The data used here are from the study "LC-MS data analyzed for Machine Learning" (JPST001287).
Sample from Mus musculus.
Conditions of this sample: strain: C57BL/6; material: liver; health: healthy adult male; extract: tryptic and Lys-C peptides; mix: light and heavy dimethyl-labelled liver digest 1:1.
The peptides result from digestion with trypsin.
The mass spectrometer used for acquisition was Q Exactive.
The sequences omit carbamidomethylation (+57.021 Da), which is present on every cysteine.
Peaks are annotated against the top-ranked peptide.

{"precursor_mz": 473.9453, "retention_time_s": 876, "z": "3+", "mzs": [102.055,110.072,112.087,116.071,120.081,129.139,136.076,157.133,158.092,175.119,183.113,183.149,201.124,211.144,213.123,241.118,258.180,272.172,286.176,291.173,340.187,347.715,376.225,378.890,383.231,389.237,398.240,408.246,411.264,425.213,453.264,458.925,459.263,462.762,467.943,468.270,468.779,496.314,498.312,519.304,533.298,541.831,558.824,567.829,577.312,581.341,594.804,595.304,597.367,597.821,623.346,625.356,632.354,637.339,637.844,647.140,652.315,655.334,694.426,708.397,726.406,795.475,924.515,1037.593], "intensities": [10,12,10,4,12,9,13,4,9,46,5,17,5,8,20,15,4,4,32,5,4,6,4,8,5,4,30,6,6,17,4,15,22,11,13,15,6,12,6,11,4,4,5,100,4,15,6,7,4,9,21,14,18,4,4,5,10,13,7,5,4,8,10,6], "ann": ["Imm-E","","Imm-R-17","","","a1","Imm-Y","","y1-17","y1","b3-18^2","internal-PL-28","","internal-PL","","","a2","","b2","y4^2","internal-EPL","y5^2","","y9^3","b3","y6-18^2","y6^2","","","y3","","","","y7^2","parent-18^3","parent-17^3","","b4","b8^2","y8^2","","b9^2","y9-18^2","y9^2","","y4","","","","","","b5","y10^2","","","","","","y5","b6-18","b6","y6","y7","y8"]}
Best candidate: K[Dimethyl]EPLETLK[Dimethyl]SYR
Reliability: 0.85
Other contenders: none found
PTMs: dimethylation on K1 and dimethylation on K8
Formula: C65H110N16O19
Precursor mass error: +0.5 ppm
Matched intensity: 69%
Bonds covered: 10 of 10
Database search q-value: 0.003
Neutral mass: 1418.814 Da